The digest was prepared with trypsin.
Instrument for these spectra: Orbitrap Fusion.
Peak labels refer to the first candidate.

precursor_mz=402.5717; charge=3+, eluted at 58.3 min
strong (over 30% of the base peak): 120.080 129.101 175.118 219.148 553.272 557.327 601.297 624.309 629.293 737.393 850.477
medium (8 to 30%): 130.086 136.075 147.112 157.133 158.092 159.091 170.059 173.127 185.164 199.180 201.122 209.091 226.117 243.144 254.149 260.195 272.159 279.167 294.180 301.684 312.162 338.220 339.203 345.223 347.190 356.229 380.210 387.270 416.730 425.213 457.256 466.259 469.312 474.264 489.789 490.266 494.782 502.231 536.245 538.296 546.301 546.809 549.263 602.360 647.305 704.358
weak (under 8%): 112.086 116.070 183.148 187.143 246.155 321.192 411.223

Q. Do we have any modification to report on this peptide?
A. Nope.

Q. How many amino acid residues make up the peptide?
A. A total of 10 residues.

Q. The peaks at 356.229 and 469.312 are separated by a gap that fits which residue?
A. Taking the difference yields 113.083, in agreement with leucine or isoleucine (L/I), residue mass 113.084.

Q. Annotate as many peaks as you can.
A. 112.086 = imm(R-NH3), 136.075 = imm(Y), 338.220 = b3-H2O, 339.203 = b3-NH3, 356.229 = b3, 425.213 = y3, 469.312 = b4, 489.789 = y8++, 536.245 = y4-NH3, 538.296 = y9-NH3++, 546.809 = y9++, 553.272 = y4, 624.309 = y5, 737.393 = y6, 850.477 = y7

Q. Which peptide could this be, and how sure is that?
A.
1) INKLLAQYRS (prob. 99%)

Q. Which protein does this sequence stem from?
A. ribose-phosphate diphosphokinase (WMQ36_16990, A0ABV1D8F7, Enterocloster hominis), residues 380 to 389; it is shared, with other genes numbering 1.

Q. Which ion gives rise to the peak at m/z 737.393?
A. At m/z 737.393: y6, corresponding to the last 6 residues (LAQYRS), charge 1+.

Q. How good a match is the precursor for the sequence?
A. The theoretical m/z is 402.5715, which gives an error of +0.4 ppm.

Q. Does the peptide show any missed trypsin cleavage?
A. 2, on the C-terminal side of K3 and R9.